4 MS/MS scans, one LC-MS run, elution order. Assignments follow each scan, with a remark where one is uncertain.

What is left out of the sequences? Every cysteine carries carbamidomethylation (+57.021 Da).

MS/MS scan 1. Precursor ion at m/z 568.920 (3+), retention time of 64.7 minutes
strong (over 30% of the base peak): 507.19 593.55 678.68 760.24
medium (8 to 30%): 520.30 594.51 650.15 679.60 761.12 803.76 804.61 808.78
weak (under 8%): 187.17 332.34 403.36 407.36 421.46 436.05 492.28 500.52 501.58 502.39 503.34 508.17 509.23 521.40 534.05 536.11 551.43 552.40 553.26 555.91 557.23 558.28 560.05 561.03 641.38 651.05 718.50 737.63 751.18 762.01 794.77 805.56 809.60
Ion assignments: 187.17 -> b_2; 407.36 -> b_4; 502.39 -> b_5-H2O; 503.34 -> b_5-H2O isotope; 507.19 -> y_8^2+ or y_13^3+; 520.30 -> b_5; 521.40 -> b_5 isotope; 551.43 -> b_10^2+; 555.91 -> y_9-H2O^2+; 593.55 -> y_10^2+; 650.15 -> y_11^2+; 678.68 -> y_12^2+; 760.24 -> y_13^2+; 803.76 -> y_14^2+
Suggested sequence: VSYGIGDE(me)EHDQEGR (confidence 30%); else VSYGIGDEEHDQE(me)GR (confidence 20%); else VSYGIGDEE(me)HDQEGR (confidence 15%); else VSYGIGD(me)EEHDQEGR (confidence 15%)
Same sequence; the site is what is uncertain.

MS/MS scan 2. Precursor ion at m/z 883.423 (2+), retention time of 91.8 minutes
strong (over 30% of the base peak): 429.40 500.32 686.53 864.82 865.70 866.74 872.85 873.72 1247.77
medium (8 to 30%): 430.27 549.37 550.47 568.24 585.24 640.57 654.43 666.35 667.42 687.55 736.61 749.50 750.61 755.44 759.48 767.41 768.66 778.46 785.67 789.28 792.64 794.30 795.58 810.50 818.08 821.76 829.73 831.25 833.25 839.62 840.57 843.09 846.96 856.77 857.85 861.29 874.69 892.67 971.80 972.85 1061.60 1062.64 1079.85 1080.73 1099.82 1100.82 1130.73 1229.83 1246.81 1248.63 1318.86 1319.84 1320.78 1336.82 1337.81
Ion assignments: 429.40 -> y_4; 430.27 -> y_4 isotope; 500.32 -> y_5; 667.42 -> b_5; 686.53 -> y_7; 687.55 -> y_7 isotope; 767.41 -> a_6; 768.66 -> y_8-NH3; 778.46 -> b_6-NH3; 785.67 -> y_8; 795.58 -> b_6; 872.85 -> y_9; 873.72 -> y_9 isotope; 971.80 -> y_10; 1099.82 -> y_11; 1229.83 -> y_12-NH3; 1246.81 -> y_12; 1319.84 -> b_12-H2O; 1320.78 -> b_12-NH3
Suggested sequence: N(deam)M(ox)EQFQVSVSVAPNAK (confidence 65%); else NM(ox)EQFQ(deam)VSVSVAPNAK (confidence 15%); else NM(ox)EQ(deam)FQVSVSVAPNAK (confidence 15%)
Same sequence; the site is what is uncertain.
Source protein: Inter-alpha-trypsin inhibitor heavy chain H4 (ITIH4, Q14624); Protein positions: 124-139

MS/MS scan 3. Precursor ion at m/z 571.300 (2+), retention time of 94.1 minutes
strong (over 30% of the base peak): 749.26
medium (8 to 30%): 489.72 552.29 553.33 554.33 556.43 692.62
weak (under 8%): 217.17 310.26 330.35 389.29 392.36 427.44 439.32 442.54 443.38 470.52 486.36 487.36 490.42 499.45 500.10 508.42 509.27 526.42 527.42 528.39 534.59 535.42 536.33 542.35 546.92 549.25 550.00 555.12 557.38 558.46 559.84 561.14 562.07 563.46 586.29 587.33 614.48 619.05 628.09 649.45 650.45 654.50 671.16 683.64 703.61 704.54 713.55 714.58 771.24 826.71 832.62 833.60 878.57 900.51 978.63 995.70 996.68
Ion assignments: 310.26 -> y_2; 439.32 -> y_3; 443.38 -> b_4; 556.43 -> b_5; 557.38 -> b_5 isotope; 586.29 -> y_4; 587.33 -> y_4 isotope; 703.61 -> b_6; 704.54 -> b_6 isotope; 832.62 -> b_7; 833.60 -> b_7 isotope; 900.51 -> y_7; 978.63 -> b_8-NH3; 995.70 -> b_8; 996.68 -> b_8 isotope
Suggested sequence: LKNSLFEYQ (confidence 75%)

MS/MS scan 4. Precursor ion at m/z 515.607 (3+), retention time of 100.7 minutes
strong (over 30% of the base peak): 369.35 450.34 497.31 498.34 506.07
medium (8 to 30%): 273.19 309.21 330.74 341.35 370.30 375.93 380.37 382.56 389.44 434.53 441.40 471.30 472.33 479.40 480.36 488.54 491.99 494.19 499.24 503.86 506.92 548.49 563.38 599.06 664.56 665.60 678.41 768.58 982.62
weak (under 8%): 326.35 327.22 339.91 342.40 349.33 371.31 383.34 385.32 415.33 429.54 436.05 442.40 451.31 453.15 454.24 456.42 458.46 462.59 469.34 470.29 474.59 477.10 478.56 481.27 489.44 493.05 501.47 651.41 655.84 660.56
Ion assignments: 326.35 -> b_7-H2O^2+; 339.91 -> y_5^2+; 341.35 -> a_4; 349.33 -> y_2; 369.35 -> b_4; 370.30 -> b_4 isotope; 375.93 -> b_8-H2O^2+; 389.44 -> y_6^2+; 434.53 -> b_9^2+; 450.34 -> y_3; 451.31 -> y_3 isotope; 491.99 -> b_10^2+; 548.49 -> b_11^2+; 563.38 -> y_4; 599.06 -> b_12^2+; 651.41 -> b_7-H2O; 678.41 -> y_5; 768.58 -> b_8; 982.62 -> b_10
Suggested sequence: VPTANVSVVDLTCR(me) (confidence 40%)

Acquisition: organism=Homo sapiens. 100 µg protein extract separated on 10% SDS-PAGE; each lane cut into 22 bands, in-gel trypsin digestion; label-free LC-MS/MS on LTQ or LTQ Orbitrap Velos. Experimental condition: material: carotid atherosclerotic plaque tissue; clinical group: carotid atherosclerosis; method: SDS-PAGE in-gel tryptic digest, label-free LC-MS/MS; fraction: gel band 15. enzyme=trypsin. Ion dissociation was performed by CID. The fragment scans are low resolution (about ±0.5 m/z).